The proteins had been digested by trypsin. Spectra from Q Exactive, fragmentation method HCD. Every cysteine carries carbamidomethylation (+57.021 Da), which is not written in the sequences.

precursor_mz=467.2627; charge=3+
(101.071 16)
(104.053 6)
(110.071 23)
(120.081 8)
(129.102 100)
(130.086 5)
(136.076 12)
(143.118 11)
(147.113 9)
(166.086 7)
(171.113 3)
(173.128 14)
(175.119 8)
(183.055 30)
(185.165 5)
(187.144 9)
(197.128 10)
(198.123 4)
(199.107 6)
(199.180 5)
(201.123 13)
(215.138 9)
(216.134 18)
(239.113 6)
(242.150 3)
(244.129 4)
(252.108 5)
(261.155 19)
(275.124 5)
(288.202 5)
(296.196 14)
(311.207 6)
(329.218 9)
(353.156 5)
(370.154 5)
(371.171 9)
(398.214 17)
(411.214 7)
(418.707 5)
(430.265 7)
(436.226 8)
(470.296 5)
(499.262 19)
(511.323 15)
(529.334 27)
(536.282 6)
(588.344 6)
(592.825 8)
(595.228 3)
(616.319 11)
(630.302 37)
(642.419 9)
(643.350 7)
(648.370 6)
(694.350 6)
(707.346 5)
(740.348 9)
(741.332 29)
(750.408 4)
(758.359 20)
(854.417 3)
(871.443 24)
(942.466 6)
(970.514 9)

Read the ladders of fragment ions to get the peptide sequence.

Precursor (3+) at m/z 467.2627: neutral mass 1398.766 Da.

Reading from the C-terminal end, the y series starts at water plus a proton (19.018):
y1 147.113: +128.095 = K
y2 261.155: +114.042 = N
y3 398.214: +137.059 = H
y4 499.262: +101.048 = T
y5 630.302: +131.040 = M
y6 758.359: +128.057 = Q
y7 871.443: +113.084 = L/I
y8 970.514: +99.071 = V
Mass difference, last y ion to MH+: 429.26 = a gap, not read here

b-ion series, N-terminus onward, starting at 1.007 (a proton):
b2 216.134: +215.127 = a gap, perhaps K + S
b3 329.218: +113.084 = L/I
b4 430.265: +101.047 = T
b5 529.334: +99.069 = V
b6 642.419: +113.085 = L/I

Together the steps give [215.127 Da]LTVLQMTHNK, with each open stretch written as its mass. Leu and Ile weigh the same, so both are written L.

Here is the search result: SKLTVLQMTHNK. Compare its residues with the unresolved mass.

215.127 = SK (calculated 215.127)
Peptide mass: 1398.765 Da (calculated).

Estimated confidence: 99%
Annotation: y1+ 147.113, y2+ 261.155, y3+ 398.214, y4+ 499.262, y5+ 630.302, y6+ 758.359, y7+ 871.443, y7++ 436.226, y8+ 970.514, y9++ 536.282, y10++ 592.825, b2+ 216.134, b3+ 329.218, b4+ 430.265, b5+ 529.334, b6+ 642.419, y1-H2O+ 129.102, y1-NH3+ 130.086, y2-NH3+ 244.129, y6-H2O+ 740.348, y6-NH3+ 741.332, y6-NH3++ 371.171, y7-NH3+ 854.417, b2-H2O+ 198.123, b2-NH3+ 199.107, b3-H2O+ 311.207, b5-H2O+ 511.323, TV-CO internal 173.128, LT-CO internal 187.144, LT-H2O internal 197.128, TV internal 201.123, LT internal 215.138, TH internal 239.113, LQ internal 242.150, HN internal 252.108, THN internal 353.156, MTH internal 370.154, imm Q 101.071, imm M 104.053, imm H 110.071